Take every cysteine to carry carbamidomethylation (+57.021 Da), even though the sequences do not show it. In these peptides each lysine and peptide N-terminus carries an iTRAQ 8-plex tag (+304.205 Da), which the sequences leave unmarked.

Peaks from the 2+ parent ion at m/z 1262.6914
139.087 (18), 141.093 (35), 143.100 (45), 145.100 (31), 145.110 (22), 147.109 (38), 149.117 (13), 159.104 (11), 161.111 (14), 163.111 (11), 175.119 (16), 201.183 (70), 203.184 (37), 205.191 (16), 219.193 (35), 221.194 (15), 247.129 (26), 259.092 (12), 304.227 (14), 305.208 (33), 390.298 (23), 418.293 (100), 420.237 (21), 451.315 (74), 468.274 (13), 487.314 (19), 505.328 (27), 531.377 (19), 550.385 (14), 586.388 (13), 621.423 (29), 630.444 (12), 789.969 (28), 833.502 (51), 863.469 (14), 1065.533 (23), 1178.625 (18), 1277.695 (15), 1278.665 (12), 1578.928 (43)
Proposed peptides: {"ISVGSDSDLVIWDPDAVK": 0.99}
Modifications: only the fixed ones
Elemental formula: C99[13C]14H182N26[15N]2O36
Theoretical neutral mass: 2523.3682 Da
Backbone bonds with an ion: 10 of 17
Source protein: Dihydropyrimidinase-related protein 3 (DPYSL3, Q14195)
Position in protein: 401-418
Taxon: Homo sapiens
Order not fixed by the main ion series: V3-D6, S7-D8, I11-D13, P14-D15
Fragment ions: 451.32 (y1 +K); 550.39 (y2 +V); 621.42 (y3 +A); 833.50 (y5 +PD); 418.29 (b1 +I); 505.33 (b2 +S); 863.47 (b6); 1065.53 (b8 +SD); 1178.63 (b9 +L); 1277.70 (b10 +V); 487.31 (b2-18); 586.39 (b3-18); 390.30 (a1)

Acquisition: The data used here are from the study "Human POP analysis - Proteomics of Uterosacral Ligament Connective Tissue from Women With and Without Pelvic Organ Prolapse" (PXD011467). The material is from Homo sapiens. Conditions of this sample: material: uterosacral ligament connective tissue. The protease here was trypsin. Measurements were performed with Q Exactive as the instrument.